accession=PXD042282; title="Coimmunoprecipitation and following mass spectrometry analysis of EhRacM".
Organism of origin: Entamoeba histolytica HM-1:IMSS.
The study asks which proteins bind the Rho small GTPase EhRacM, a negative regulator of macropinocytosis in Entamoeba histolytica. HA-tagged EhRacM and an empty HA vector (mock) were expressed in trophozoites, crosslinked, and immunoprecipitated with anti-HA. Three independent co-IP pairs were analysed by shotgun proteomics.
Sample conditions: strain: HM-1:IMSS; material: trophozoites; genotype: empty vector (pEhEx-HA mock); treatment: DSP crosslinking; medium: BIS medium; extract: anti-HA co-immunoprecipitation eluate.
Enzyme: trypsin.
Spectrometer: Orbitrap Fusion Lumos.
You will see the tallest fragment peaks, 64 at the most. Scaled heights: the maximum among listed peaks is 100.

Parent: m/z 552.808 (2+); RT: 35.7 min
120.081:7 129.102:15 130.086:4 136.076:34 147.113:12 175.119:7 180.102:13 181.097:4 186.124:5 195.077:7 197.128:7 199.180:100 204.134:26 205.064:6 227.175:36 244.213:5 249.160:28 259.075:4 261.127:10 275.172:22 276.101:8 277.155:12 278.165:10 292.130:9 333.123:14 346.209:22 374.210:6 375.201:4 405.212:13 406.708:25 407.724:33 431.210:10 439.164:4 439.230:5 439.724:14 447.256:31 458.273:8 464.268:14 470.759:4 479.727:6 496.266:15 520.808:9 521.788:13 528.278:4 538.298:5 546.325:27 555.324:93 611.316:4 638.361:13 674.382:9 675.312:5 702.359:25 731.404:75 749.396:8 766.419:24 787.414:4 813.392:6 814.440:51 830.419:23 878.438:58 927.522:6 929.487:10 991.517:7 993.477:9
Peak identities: y1-18 129.102 | y1-17 130.086 | y1 147.113 | y2-18 186.124 | a2 199.180 | y2 204.134 | int(M(+15.99)G) 205.064 | b2 227.175 | int(LM(+15.99)) 261.127 | y3 275.172 | int(M(+15.99)GQ) 333.123 | y4 346.209 | b3 374.210 | y9-64^2+ 407.724 | y9-17^2+ 431.210 | y9^2+ 439.724 | y5 447.256 | y10-64^2+ 464.268 | y10^2+ 496.266 | precursor-64^2+ 520.808 | y6 546.325 | y7 674.382 | y8 731.404 | y9-64 814.440 | y9 878.438 | y10-64 927.522 | y10 991.517
Candidate: LLM(+15.99)GQVTAAGK
Posterior probability: 99%
Other candidates: n/a
Share of listed intensity explained: 58%; Backbone bonds with an ion: 10 of 10; Neutral mass: 1103.601 Da; Order not shown by the fragments: none